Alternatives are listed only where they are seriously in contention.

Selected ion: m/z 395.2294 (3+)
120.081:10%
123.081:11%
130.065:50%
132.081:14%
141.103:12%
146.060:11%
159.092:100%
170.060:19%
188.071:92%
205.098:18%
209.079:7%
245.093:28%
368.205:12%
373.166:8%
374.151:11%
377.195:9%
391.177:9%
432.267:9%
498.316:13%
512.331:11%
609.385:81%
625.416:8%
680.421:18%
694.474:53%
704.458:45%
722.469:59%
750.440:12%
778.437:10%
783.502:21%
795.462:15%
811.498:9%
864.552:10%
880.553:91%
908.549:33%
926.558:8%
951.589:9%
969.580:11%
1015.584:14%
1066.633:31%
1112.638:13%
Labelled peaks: y1 +W 205.098 | y2 +W 391.177 | y7 1015.584 | y8 +P 1112.638 | b6 680.421 | y2-H2O 373.166 | a2 141.103 | immonium W 159.092
Proposed peptide: APNRLKIWW, probability 0.99
Modified residues: none
Molecular formula: C58H86N16O11
Mass error: +0.1 ppm
Cleavages seen: 5 of 8
From protein: Laminin subunit beta-1 (LAMB1, P07942)
Protein's organism: Homo sapiens
Measured neutral mass: 1182.666 Da

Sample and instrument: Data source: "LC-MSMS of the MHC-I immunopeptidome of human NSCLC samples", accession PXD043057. Derived from Homo sapiens. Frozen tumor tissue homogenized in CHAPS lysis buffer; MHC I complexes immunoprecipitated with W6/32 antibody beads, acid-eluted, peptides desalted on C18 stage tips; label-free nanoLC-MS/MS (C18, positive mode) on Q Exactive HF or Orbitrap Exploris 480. Protease: none.